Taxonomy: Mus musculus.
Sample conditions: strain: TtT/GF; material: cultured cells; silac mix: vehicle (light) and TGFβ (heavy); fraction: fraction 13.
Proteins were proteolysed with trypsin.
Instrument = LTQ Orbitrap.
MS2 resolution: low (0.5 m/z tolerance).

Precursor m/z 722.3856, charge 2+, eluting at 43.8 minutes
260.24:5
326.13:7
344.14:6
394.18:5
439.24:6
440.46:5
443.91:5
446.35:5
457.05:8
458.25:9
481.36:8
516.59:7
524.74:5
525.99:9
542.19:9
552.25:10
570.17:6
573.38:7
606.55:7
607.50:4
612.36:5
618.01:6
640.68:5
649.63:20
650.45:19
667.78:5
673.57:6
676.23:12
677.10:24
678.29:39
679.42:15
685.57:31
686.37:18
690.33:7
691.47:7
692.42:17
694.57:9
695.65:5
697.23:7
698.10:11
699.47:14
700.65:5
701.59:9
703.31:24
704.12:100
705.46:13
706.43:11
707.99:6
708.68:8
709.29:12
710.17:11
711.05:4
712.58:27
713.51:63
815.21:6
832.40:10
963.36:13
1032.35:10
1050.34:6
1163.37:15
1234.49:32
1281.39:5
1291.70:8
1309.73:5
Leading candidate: R[Label:13C(6)]PGEEGTVMSLAGK[Label:13C(6)] (prob. 99%)
Chemical formula: C47[13C]12H102N18O21S | Calculated mass: 1442.7590 Da | Precursor error: -1.6 ppm | Explained intensity: 23% | Backbone bonds with an ion: 8 of 13 | Protein match: Mitochondrial import receptor subunit TOM40 homolog (Tomm40, Q9QYA2) | Location: 240-253 | Taxon: Mus musculus | Observed mass: 1442.757 Da | Residues the ladder does not order: R1-P2, G3-E4, E5-V8
Matched peaks:
260.24 → b2
394.18 → y4
446.35 → b4
481.36 → y5
612.36 → y6
713.51 → precursor-H2O²⁺
815.21 → b8-NH3
832.40 → b8
963.36 → b9
1032.35 → b10-H2O
1050.34 → b10
1163.37 → b11
1234.49 → b12
1291.70 → b13